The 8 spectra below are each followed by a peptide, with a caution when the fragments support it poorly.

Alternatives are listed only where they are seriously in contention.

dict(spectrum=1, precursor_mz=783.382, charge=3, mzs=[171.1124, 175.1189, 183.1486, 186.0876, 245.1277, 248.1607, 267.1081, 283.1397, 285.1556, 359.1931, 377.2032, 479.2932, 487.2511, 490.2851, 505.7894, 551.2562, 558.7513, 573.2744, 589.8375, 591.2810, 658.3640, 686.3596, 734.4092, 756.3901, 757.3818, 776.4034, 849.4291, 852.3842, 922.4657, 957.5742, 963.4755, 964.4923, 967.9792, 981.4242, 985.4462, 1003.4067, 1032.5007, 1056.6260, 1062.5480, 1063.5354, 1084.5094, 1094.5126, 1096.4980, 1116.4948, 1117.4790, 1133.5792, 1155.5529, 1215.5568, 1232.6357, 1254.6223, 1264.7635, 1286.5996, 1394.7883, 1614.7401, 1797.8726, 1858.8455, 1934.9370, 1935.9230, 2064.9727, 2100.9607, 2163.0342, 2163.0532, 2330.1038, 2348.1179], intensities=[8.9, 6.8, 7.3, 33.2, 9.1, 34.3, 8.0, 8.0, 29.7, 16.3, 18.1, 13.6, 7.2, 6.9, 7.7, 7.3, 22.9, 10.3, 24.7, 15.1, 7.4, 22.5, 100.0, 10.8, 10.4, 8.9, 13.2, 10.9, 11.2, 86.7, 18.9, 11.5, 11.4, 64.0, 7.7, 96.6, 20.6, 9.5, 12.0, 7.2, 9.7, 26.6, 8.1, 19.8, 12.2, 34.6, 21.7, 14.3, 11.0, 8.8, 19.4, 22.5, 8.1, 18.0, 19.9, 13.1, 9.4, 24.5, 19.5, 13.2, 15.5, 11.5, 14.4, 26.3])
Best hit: unassigned

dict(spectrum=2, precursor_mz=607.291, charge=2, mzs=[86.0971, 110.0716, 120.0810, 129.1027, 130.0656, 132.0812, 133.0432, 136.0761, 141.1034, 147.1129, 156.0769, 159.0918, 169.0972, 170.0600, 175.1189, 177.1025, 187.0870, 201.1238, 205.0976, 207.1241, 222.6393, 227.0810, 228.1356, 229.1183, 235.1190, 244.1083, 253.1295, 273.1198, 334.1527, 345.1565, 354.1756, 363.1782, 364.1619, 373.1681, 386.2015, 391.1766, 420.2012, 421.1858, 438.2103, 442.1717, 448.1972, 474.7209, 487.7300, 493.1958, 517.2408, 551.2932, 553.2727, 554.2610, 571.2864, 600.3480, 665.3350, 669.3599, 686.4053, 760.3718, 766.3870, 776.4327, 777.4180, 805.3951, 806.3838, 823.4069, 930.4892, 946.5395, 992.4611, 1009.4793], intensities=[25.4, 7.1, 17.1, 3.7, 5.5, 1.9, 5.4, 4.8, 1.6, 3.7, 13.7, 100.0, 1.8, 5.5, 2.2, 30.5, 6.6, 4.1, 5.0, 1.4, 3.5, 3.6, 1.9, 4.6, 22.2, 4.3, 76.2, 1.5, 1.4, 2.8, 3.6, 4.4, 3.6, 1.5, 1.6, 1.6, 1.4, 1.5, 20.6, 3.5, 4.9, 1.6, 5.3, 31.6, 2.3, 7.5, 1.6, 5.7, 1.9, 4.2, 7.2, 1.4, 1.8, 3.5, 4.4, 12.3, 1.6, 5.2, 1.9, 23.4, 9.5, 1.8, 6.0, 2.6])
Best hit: GFWGTNLGQPH (99%)
Labelled peaks: 159.0918 [imm W], 253.1295 [y2], 177.1025 [a2], 86.0971 [imm L/I], 823.4069 [y8], 235.1190 [y2-H2O], 438.2103 [y4], 120.0810 [imm F], 156.0769 [y1], 551.2932 [y5], 665.3350 [y6], 110.0716 [imm H], 187.0870 [b2-H2O], 992.4611 [y9-NH3], 805.3951 [y8-H2O], 205.0976 [b2], 448.1972 [b4], 363.1782 [a3], 766.3870 [y7], 244.1083 [internal WG], 364.1619 [y3-NH3], 345.1565 [internal WGT], 1009.4793 [y9], 228.1356 [internal NL], 806.3838 [y8-NH3], 386.2015 [internal GTNL], 391.1766 [b3], 273.1198 [internal GTN], 421.1858 [y4-NH3], 373.1681 [b3-H2O], 420.2012 [y4-H2O], 334.1527 [internal FW]

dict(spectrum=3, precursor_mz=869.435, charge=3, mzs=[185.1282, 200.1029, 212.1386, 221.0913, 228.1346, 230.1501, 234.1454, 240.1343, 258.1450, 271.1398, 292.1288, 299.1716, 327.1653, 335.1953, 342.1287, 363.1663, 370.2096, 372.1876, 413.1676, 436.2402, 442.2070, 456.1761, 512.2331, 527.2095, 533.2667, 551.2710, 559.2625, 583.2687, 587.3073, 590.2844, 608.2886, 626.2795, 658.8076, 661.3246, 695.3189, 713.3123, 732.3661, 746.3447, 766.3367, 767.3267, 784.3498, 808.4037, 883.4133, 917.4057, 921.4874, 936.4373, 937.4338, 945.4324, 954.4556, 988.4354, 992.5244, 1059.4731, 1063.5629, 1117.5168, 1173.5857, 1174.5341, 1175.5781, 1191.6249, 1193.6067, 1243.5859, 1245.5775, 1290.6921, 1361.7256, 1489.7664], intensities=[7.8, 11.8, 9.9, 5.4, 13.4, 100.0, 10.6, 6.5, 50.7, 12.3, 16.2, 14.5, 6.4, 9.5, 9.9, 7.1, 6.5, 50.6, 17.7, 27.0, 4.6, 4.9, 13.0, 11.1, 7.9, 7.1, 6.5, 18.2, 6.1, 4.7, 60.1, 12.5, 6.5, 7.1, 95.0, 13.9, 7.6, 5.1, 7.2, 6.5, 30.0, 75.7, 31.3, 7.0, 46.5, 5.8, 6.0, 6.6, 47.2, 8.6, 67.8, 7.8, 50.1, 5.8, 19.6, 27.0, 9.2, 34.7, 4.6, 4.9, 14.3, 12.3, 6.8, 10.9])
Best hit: [Carbamidomethyl]-SINPDEAVAYGAAVQAAILSGDTTSK (70%); else something else (30%)
Labelled peaks: 230.1501 [a2], 695.3189 [y7], 808.4037 [y8], 992.5244 [y10], 608.2886 [y6], 258.1450 [b2], 372.1876 [b3], 1063.5629 [y11], 954.4556 [b9], 921.4874 [y9], 1191.6249 [y12], 883.4133 [b8], 784.3498 [b7], 436.2402 [y4], 1174.5341 [b11], 583.2687 [internal PDEAVA], 413.1676 [internal PDEA], 292.1288 [internal AYG], 299.1716 [internal AVQ], 1245.5775 [b12], 713.3123 [b6], 228.1346 [internal IN], 512.2331 [internal PDEAV], 271.1398 [internal QAA], 1290.6921 [y13], 200.1029 [internal QA], 1489.7664 [y16], 234.1454 [y2], 342.1287 [internal PDE], 335.1953 [y3], 185.1282 [internal AI], 766.3367 [b7-H2O], 363.1663 [internal AYGA], 551.2710 [y5], 1361.7256 [y14], 370.2096 [internal AAVQ], 240.1343 [b2-H2O], 767.3267 [b7-NH3], 587.3073 [y12-H2O++], 937.4338 [b9-NH3], 1117.5168 [b10], 936.4373 [b9-H2O], 221.0913 [internal YG], 456.1761 [internal NPDE], 590.2844 [y6-H2O]

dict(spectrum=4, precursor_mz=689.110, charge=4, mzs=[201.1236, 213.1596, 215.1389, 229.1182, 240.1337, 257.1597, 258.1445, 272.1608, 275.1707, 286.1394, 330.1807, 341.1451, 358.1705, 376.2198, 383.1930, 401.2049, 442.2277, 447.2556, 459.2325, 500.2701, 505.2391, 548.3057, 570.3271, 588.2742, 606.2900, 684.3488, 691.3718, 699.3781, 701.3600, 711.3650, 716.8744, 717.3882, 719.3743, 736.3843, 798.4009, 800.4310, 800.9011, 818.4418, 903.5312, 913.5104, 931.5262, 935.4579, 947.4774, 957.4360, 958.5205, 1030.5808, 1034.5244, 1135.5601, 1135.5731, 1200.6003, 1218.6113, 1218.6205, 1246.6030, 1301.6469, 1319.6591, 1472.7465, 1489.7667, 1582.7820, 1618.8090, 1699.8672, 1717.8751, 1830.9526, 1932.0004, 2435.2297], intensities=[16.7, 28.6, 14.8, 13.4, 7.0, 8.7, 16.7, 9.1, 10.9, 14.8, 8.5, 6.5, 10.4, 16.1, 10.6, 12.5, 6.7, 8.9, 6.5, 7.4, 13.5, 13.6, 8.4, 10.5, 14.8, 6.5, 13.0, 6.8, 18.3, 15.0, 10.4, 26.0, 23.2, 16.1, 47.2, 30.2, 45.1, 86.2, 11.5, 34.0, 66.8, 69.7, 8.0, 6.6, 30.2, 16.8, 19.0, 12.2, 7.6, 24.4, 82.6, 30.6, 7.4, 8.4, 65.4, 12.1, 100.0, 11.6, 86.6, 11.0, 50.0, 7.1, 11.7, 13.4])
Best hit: VINDKFTIVE[Carbamidomethyl]GLMTTVHSYTATQK (60%); else VINDKFTIVEGLM[Carbamidomethyl]TTVHSYTATQK (10%); else something else (30%)
Labelled peaks (first sequence): 818.4418 [b7], 1218.6113 [y11-H2O], 935.4579 [y8], 931.5262 [b8], 798.4009 [y7], 913.5104 [b8-H2O], 800.4310 [b7-H2O], 213.1596 [b2], 717.3882 [b6], 1034.5244 [y9], 1030.5808 [b9], 201.1236 [internal TV], 258.1445 [y2-NH3], 376.2198 [y3], 711.3650 [y6], 215.1389 [internal TI], 286.1394 [internal VE[Carbamidomethyl]], 548.3057 [y5], 505.2391 [internal NDKF], 401.2049 [b7-NH3++], 903.5312 [a8], 275.1707 [y2], 358.1705 [internal NDK], 447.2556 [y4], 257.1597 [y2-H2O], 570.3271 [b5], 1135.5731 [y10], 500.2701 [internal TIVE[Carbamidomethyl]], 699.3781 [b6-H2O], 442.2277 [b4], 459.2325 [y8-H2O++]

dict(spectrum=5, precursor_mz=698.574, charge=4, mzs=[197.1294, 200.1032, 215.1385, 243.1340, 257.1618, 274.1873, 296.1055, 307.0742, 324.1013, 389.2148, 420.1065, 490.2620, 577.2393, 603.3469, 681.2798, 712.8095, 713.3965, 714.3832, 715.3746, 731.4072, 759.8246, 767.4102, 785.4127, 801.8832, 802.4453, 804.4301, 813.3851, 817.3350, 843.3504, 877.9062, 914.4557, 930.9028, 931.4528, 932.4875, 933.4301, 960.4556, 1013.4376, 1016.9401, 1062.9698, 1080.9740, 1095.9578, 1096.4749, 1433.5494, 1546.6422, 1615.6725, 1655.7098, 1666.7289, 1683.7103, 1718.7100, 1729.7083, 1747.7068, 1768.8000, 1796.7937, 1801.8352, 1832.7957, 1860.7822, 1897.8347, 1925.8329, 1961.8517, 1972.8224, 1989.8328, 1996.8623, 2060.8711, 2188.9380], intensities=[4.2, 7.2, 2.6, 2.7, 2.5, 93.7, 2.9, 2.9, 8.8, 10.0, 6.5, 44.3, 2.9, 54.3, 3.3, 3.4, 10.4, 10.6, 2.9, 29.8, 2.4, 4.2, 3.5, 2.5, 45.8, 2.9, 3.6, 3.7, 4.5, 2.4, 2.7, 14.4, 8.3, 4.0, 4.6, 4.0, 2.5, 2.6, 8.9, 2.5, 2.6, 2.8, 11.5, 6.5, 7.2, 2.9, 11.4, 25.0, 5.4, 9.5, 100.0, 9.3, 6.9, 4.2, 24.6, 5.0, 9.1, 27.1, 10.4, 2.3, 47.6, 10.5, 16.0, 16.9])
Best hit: YC[Carbamidomethyl]GQLQM[Oxidation]IQEQISNLEAQITDVR + a calcium ion in place of two protons (+37.947 Da) (site open) (90%)
Labelled peaks: 1747.7068 [b14], 274.1873 [y2], 603.3469 [y5], 1989.8328 [b16], 802.4453 [y7], 490.2620 [y4], 731.4072 [y6], 1925.8329 [b16-CH4SO], 1683.7103 [b14-CH4SO], 1832.7957 [a15], 2188.9380 [b18], 2060.8711 [b17], 1433.5494 [b11], 714.3832 [y6-NH3], 1996.8623 [b17-CH4SO], 1961.8517 [a16], 713.3965 [y6-H2O], 389.2148 [y3], 1729.7083 [b14-H2O], 324.1013 [b2], 200.1032 [internal AQ], 1796.7937 [b15-CH4SO], 1546.6422 [b12], 1860.7822 [b15], 197.1294 [internal IT-H2O], 785.4127 [y7-NH3], 296.1055 [a2], 243.1340 [internal LE], 914.4557 [y8-NH3], 215.1385 [internal IT], 257.1618 [y2-NH3], 1972.8224 [b16-NH3]

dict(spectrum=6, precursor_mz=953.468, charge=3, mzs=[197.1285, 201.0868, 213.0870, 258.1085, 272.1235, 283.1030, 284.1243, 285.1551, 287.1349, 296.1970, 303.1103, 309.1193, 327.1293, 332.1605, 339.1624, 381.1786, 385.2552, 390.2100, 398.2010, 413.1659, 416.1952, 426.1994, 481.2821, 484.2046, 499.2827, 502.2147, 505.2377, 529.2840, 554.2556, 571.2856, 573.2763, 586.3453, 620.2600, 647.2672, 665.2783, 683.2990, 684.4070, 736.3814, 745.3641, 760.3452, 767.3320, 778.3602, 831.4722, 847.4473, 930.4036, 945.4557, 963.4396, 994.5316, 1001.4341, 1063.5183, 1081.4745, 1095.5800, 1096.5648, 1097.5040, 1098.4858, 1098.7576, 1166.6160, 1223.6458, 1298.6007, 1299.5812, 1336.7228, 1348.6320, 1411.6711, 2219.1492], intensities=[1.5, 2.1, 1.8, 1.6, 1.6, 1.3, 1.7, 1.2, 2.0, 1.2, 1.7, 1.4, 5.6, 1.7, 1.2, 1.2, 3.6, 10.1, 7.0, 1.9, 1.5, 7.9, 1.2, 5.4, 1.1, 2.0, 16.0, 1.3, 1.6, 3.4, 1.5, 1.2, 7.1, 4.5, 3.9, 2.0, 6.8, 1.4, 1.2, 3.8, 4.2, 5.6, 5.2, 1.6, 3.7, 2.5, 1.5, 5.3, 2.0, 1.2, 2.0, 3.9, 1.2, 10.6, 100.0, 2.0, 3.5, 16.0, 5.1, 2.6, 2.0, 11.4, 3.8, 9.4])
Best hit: ETAEAYLGGAVTNAVITVPAYFN[Deamidated]DSQR (99%)
Labelled peaks: 1098.4858 [y9], 505.2377 [y4], 1348.6320 [b14], 390.2100 [y3], 620.2600 [y5], 778.3602 [b7], 484.2046 [b5-H2O], 1298.6007 [y11], 647.2672 [b6-H2O], 767.3320 [y6], 665.2783 [b6], 760.3452 [b7-H2O], 1411.6711 [y12], 930.4036 [y7], 201.0868 [internal AE], 502.2147 [b5], 287.1349 [internal TNA], 1001.4341 [y8], 413.1659 [b4-H2O], 213.0870 [b2-H2O], 284.1243 [b3-H2O], 332.1605 [internal PAY], 272.1235 [internal AEA], 963.4396 [b10], 197.1285 [internal VP], 285.1551 [internal NAV]

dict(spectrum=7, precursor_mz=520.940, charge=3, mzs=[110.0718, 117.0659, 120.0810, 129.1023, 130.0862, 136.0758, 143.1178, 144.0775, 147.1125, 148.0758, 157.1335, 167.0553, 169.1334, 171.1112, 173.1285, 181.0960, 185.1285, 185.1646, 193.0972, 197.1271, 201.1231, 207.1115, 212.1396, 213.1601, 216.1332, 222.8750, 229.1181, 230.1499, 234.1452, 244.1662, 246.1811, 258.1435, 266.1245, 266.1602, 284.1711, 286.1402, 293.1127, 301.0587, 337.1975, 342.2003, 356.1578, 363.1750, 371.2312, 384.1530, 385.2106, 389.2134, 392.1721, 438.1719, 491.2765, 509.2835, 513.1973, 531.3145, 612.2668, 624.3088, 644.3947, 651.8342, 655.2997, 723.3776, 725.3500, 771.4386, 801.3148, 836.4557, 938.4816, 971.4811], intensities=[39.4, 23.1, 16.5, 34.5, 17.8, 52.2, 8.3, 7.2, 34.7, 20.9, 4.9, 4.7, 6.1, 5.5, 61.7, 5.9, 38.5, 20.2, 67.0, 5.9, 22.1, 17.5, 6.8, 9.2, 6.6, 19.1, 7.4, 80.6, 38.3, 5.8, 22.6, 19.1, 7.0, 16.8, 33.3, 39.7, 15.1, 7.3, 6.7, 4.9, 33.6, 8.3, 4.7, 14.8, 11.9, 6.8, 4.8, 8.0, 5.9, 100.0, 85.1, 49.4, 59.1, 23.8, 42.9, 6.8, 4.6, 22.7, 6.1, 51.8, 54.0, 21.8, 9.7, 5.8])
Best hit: [Carbamidomethyl]-YYEVILVDPQHK (75%); else something else (25%)
Labelled peaks: 509.2835 [y4], 513.1973 [b3], 193.0972 [a1], 612.2668 [b4], 136.0758 [imm Y], 110.0718 [imm H], 147.1125 [y1], 129.1023 [y1-H2O], 356.1578 [a2], 284.1711 [y2], 624.3088 [y5], 723.3776 [y6], 201.1231 [internal EV-CO], 836.4557 [y7], 185.1646 [internal VI-CO], 130.0862 [y1-NH3], 266.1602 [y2-H2O], 293.1127 [internal YE], 384.1530 [b2], 213.1601 [internal VI], 363.1750 [internal PQH], 229.1181 [internal EV], 266.1245 [internal QH], 725.3500 [b5], 342.2003 [internal EVI]

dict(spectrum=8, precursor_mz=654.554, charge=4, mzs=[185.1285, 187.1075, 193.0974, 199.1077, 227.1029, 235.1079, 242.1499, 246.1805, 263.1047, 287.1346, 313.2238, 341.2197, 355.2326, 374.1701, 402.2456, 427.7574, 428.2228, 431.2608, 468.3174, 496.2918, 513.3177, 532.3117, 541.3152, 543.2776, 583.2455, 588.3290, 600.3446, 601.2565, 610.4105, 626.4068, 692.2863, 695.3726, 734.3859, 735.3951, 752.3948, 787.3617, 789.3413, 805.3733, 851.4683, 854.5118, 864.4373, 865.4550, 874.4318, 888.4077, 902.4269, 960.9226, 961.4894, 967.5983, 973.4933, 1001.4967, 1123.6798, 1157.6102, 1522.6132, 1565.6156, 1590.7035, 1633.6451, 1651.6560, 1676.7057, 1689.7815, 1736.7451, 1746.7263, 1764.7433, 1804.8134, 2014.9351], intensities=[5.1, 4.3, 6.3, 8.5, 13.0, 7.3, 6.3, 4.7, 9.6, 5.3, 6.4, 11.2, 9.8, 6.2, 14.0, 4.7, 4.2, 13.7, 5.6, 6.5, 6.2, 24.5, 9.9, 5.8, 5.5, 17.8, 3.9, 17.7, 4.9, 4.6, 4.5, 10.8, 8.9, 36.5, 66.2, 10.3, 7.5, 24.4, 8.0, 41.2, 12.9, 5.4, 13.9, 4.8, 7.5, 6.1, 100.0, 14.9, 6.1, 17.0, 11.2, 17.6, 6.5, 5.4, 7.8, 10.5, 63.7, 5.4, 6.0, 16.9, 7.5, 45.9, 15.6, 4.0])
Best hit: AKGDNDPLDVC[Carbamidomethyl]EIGELVGYTGQVK + a calcium ion in place of two protons (+37.947 Da) (site open) (90%)
Labelled peaks: 752.3948 [y7], 1651.6560 [b15], 1764.7433 [b16], 532.3117 [y5], 601.2565 [b6], 1736.7451 [a16], 1804.8134 [y16], 431.2608 [y4], 695.3726 [y6], 1633.6451 [b15-H2O], 734.3859 [y7-H2O], 851.4683 [y8], 1590.7035 [y14], 1746.7263 [b16-H2O], 235.1079 [b5-NH3++], 1522.6132 [b14], 960.9226 [b18++], 1689.7815 [y15], 583.2455 [b6-H2O], 287.1346 [internal TGQ], 246.1805 [y2], 2014.9351 [y18]

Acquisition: Organism of origin: Verticillium dahliae JR2. Protease: trypsin. Tandem mass spectra were obtained on Q Exactive HF. Note that fragments of known charge are reported as if singly charged.